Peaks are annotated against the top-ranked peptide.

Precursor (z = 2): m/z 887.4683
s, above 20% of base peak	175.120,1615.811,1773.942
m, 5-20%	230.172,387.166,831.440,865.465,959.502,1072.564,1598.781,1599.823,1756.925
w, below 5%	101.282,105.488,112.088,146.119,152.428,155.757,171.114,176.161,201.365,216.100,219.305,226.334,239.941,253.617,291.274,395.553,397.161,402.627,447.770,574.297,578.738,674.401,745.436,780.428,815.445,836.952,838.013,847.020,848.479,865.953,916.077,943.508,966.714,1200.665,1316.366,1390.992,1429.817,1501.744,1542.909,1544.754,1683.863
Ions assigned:
112.088  imm(R-NH3)
175.120  y1
216.100  b2
230.172  tag ion
387.166  y3-NH3
574.297  y5
815.445  y7
831.440  b5
836.952  y12^2
943.508  y8
959.502  b6
1072.564  b7
1200.665  b8
1429.817  y10
1599.823  b12
1773.942  precursor
Match: TNEK(+229.16)EQLQGLNDR (99%)
Elemental formula: C70[13C]4H125N22[15N]O27; Calculated monoisotopic mass: 1772.9220 Da; Precursor mass error: +0.0 ppm; Bonds covered: 8 of 12; Protein match: Alpha-internexin (Ina, P46660); Location: 92-104; Protein's organism: Mus musculus; Observed mass: 1772.922 Da; Residues whose order the peaks leave open: K4-E5, G9-D12

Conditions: The sample analysed here came from Mus musculus. The sample: material: brain myelin; mixed conditions: wild type and FA2H knockout at 6, 13 and 17 months. For digestion, trypsin was used. The spectra were recorded on LTQ Orbitrap Velos. The software merged each recognised isotope cluster into one peak at charge 1.